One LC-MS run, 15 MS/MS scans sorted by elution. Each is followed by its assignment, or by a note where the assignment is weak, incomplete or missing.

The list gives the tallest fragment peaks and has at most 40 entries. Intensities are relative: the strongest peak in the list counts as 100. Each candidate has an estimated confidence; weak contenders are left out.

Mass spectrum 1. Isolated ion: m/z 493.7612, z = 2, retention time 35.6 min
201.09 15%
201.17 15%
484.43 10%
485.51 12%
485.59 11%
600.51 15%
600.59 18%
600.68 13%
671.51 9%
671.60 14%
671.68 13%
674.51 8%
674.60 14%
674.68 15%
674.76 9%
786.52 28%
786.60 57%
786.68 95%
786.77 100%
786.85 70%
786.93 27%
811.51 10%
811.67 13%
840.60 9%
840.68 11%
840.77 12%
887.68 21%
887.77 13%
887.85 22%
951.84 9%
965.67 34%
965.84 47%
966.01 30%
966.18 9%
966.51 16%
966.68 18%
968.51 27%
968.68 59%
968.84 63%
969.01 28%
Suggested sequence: VTDADPLQK
Chance of being right: 90%
Elemental formula: C42H71N11O16; Protein: Helix-turn-helix domain, rpiR family protein (TS59_0043, A0AAE2EIS9); Order not fixed by the main ion series: P6-Q8
Identified fragments: 201.17 b2, 484.43 b5-H2O, 485.51 y4, 600.59 y5, 671.60 y6, 786.77 y7, 840.77 b8, 887.85 y8

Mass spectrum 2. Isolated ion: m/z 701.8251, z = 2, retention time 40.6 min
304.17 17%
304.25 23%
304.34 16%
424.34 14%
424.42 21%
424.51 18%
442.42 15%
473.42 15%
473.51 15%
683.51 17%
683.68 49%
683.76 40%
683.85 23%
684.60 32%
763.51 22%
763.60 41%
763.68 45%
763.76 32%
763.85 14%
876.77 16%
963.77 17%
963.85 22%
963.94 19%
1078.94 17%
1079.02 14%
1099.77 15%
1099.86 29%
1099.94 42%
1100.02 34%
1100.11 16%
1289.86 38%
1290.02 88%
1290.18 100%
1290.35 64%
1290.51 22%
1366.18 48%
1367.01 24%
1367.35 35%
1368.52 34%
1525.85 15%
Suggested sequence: LPNDSITENDER
Chance of being right: 65%
Identified fragments: 304.25 y2, 473.51 y8-H2O++, 763.68 y6, 876.77 y7, 963.85 y8, 1078.94 y9, 1099.94 b10, 1290.02 y11

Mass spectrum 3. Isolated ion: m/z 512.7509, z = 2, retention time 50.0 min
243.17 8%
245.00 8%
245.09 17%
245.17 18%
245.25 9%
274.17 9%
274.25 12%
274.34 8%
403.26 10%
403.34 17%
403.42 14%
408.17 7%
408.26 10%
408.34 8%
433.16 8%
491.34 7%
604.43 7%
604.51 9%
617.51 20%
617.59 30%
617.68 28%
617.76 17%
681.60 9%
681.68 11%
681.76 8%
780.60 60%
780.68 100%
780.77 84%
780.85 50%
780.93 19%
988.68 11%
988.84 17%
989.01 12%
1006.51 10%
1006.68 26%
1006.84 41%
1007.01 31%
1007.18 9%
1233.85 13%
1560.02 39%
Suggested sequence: DEYTLEVR
Chance of being right: 55%
Identified fragments: 245.17 b2, 274.25 y2, 403.34 y3, 408.26 b3, 491.34 b4-H2O, 604.51 b5-H2O, 617.59 y5, 780.68 y6

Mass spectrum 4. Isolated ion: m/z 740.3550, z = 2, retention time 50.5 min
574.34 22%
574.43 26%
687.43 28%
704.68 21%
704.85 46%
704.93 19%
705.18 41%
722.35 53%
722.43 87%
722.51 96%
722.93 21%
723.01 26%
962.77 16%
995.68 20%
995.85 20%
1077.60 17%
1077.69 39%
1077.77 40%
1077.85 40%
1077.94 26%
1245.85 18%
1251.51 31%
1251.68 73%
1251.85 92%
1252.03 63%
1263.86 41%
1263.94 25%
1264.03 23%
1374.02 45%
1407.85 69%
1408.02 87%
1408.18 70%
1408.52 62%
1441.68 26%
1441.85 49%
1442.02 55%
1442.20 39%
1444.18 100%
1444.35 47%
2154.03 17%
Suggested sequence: TN[Deamidated]SVDQM[Oxidation]IELANK
Chance of being right: 55%
Identified fragments: 574.43 y5, 687.43 y6, 962.77 y8, 1077.77 y9, 1245.85 y11-H2O, 1263.86 y11

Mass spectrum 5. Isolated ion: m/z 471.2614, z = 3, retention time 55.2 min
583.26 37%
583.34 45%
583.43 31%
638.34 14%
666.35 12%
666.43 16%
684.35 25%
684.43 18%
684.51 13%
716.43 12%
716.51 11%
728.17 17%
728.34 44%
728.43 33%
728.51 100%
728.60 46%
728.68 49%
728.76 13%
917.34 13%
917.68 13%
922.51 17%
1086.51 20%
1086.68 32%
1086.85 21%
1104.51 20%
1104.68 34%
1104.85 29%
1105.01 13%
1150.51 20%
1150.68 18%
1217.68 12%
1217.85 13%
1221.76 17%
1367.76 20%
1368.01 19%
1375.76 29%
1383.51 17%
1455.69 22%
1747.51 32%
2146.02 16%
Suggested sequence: [Carbamidomethyl]-HIGFATPDQLKK
Chance of being right: 20%
Other possibilities: H[Carbamidomethyl]IGFATPDQLKK (15%)
Identified fragments (top candidate): 583.34 b5, 666.43 b6-H2O, 684.35 b6, 728.51 y6, 1104.68 y10, 1217.85 y11

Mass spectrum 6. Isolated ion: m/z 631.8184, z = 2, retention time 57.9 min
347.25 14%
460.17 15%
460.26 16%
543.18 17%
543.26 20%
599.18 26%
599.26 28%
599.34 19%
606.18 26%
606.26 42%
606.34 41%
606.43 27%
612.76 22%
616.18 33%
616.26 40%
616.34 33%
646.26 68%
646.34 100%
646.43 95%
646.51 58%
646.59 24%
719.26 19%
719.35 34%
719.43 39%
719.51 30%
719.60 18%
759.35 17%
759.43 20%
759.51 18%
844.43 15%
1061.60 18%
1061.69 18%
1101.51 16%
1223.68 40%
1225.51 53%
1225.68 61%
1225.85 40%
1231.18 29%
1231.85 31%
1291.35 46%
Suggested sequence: ADDSNIGELSLK as its M+1 isotope
Chance of being right: 85%
Elemental formula: C52H88N14O22; Protein: PTS system, fructose subfamily, IIA component domain protein (TS59_0912, A0AAE2EIE5); Order not fixed by the main ion series: A1-N5, G7-E8, S10-K12
Identified fragments: 347.25 y3, 460.26 y4, 599.26 b6-NH3, 616.26 b6, 646.34 y6, 759.43 y7

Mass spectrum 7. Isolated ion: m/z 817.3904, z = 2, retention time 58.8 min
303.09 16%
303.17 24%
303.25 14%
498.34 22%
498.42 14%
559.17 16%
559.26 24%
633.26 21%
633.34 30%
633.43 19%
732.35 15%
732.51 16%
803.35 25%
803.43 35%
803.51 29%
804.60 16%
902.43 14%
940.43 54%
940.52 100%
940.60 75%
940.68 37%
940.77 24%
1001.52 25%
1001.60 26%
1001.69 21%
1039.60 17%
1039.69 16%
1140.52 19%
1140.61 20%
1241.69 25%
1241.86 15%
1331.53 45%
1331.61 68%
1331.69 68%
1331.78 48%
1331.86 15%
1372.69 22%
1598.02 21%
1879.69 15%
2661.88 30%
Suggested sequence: [Carbamidomethyl]-GFMTTVHAVTNDQR
Chance of being right: 55%
Other possibilities: GFM[Carbamidomethyl]TTVHAVTNDQR (10%)
Identified fragments (top candidate): 303.17 y2, 633.34 y5, 732.51 y6, 803.43 y7, 902.43 b8, 940.52 y8, 1001.60 b9, 1039.60 y9, 1140.61 y10, 1241.69 y11, 1331.61 b12, 1372.69 y12

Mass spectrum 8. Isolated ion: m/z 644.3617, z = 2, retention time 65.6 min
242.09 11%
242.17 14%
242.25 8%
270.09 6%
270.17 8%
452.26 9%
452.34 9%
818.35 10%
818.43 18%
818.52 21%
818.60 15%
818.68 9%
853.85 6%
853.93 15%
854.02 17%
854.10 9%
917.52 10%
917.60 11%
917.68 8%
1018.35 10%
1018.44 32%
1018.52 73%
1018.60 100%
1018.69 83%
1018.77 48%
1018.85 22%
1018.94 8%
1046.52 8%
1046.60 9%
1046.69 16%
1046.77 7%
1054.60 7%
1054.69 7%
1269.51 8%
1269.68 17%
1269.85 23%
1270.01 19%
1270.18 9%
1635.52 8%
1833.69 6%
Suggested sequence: [Carbamidomethyl]-LVTVDLQEVSK
Chance of being right: 30%
Identified fragments: 242.17 a2, 270.17 b2, 452.34 b4-H2O, 818.52 y7, 917.60 y8, 1018.60 y9, 1054.60 b9

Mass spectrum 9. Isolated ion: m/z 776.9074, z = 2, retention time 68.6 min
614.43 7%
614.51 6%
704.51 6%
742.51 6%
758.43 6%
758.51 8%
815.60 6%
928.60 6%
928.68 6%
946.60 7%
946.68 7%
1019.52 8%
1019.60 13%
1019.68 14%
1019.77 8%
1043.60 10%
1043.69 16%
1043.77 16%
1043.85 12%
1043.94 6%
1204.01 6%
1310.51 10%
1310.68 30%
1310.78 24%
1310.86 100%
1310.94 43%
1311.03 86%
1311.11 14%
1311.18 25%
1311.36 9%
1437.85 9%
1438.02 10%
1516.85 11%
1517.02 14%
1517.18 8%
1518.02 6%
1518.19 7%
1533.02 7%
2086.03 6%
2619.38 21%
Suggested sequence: NQPAVDINVLQGER
Chance of being right: 70%
Identified fragments: 815.60 y7, 928.68 y8, 1043.77 y9, 1310.86 y12

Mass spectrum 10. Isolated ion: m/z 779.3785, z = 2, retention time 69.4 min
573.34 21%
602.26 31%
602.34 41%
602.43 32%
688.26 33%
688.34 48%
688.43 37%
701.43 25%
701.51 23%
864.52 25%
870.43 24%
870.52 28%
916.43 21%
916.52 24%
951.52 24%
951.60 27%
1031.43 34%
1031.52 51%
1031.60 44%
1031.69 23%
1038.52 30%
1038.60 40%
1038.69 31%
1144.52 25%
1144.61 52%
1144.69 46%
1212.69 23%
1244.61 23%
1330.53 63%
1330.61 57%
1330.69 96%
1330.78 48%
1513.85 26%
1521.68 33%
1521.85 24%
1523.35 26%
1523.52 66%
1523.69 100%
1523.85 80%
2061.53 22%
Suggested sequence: NIGEIDDIDNLGNR
Chance of being right: 90%
Elemental formula: C63H104N20O26; Protein: DNA-directed RNA polymerase subunit beta (rpoB, Q6MRX6); Order not fixed by the main ion series: N1-I2, G3-E4, D7-I8, N10-L11, G12-R14
Identified fragments: 573.34 y5, 688.34 y6, 870.52 b8, 916.52 y8, 1031.52 y9, 1144.61 y10, 1212.69 b11, 1330.69 y12

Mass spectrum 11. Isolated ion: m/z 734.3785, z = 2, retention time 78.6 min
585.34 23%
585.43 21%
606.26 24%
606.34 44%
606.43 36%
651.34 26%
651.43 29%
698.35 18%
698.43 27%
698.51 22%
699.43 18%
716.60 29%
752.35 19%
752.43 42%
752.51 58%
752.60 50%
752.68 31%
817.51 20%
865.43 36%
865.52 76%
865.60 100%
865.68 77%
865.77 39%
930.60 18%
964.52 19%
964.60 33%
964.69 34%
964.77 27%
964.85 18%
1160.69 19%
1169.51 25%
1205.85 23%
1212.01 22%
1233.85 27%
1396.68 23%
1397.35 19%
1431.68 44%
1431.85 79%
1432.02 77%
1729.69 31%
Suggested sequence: ESTWVLTNYNLK
Chance of being right: 90%
Elemental formula: C67H102N16O21; Protein: Uncharacterized protein (TS59_0169, A0AAE2EHN2); Order not fixed by the main ion series: E1-W4, N8-K12
Identified fragments: 585.34 b5-H2O, 651.43 y5, 698.43 b6-H2O, 716.60 b6, 752.51 y6, 817.51 b7, 865.60 y7, 964.69 y8, 1233.85 y10-H2O

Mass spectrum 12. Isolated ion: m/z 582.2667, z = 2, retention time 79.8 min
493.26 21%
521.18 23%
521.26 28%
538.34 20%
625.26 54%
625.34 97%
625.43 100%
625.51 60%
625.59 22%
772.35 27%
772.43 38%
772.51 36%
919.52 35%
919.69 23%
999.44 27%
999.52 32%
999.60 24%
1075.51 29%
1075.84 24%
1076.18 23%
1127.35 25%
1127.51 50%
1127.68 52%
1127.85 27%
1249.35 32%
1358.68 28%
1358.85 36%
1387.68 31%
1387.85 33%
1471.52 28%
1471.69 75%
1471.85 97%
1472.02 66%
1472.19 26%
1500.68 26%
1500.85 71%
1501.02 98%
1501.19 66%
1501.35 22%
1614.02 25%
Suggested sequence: EDFFSDYIK
Chance of being right: 90%
Elemental formula: C55H74N10O18; Protein: Ribulose-phosphate 3-epimerase (rpe, A0AAE2EJ08); Order not fixed by the main ion series: E1-D2, D6-K9
Identified fragments: 521.18 b4-H2O or y4-NH3, 538.34 y4, 625.43 y5, 772.43 y6, 919.52 y7, 999.52 b8-H2O

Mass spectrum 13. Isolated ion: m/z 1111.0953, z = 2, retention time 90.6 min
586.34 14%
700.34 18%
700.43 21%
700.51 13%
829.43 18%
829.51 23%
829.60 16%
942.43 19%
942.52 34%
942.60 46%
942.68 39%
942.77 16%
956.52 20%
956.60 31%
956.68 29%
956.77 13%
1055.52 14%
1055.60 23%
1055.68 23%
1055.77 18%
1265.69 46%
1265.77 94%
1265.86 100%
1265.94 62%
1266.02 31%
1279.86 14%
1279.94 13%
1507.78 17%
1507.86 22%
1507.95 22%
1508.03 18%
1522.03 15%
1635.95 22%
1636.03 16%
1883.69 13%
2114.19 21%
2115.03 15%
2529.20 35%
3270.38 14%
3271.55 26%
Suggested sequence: SVVSVIEGGQPIILENPEGQR
Chance of being right: 90%
Elemental formula: C96H161N27O33; Protein: Chaperone protein DnaK (dnaK, Q6MT06); Order not fixed by the main ion series: S1-E7, G8-Q10, P11-I12, P17-R21
Identified fragments: 586.34 y5, 700.43 y6, 829.51 y7, 942.60 y8, 956.60 b10, 1055.60 y9, 1265.86 y11, 1279.86 b13, 1507.95 y14, 1522.03 b15, 1635.95 b16

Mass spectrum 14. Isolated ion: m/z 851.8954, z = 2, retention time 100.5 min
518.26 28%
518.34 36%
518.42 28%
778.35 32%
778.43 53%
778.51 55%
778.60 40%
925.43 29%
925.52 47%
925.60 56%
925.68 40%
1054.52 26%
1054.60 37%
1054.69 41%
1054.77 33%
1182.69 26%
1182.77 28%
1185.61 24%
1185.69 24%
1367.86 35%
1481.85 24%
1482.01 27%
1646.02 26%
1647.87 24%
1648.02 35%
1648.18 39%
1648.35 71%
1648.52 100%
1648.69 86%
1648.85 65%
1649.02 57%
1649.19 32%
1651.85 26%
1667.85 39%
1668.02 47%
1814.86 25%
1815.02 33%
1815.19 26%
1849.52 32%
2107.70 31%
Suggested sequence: [Carbamidomethyl]-DYNAQEFFINWAK
Chance of being right: 50%
Other possibilities: D[Carbamidomethyl]YNAQEFFINWAK (20%)
Identified fragments (top candidate): 518.34 y4, 778.51 y6, 925.43 b7, 925.60 y7, 1054.69 y8, 1182.77 y9, 1185.69 b9, 1367.86 y11

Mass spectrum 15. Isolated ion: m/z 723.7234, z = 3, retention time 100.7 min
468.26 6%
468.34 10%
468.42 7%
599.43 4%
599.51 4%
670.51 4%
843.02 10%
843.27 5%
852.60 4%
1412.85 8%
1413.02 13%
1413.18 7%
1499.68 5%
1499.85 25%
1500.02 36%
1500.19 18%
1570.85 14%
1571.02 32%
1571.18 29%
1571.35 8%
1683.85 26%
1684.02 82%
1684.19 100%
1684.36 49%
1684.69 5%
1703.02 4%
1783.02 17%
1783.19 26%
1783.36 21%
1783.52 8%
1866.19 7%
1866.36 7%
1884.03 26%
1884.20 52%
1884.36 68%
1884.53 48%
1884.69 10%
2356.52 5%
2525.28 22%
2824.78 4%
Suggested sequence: DGITVIASNPVDVITHVYQK
Chance of being right: 80%
Identified fragments: 468.34 b5-H2O, 599.43 b6, 670.51 b7, 1413.02 y12, 1500.02 y13, 1571.02 y14, 1684.19 y15, 1783.19 y16, 1866.36 y17-H2O, 1884.36 y17

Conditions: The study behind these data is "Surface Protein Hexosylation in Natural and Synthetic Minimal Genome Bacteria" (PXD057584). Species listed for the study: Mycoplasmoides genitalium G37 and Mycoplasma mycoides subsp. capri str. GM12. The proteins had been digested by trypsin. The experiment used LTQ Orbitrap Velos Pro as its mass spectrometer. Expect fragment mass errors of up to 0.5 m/z.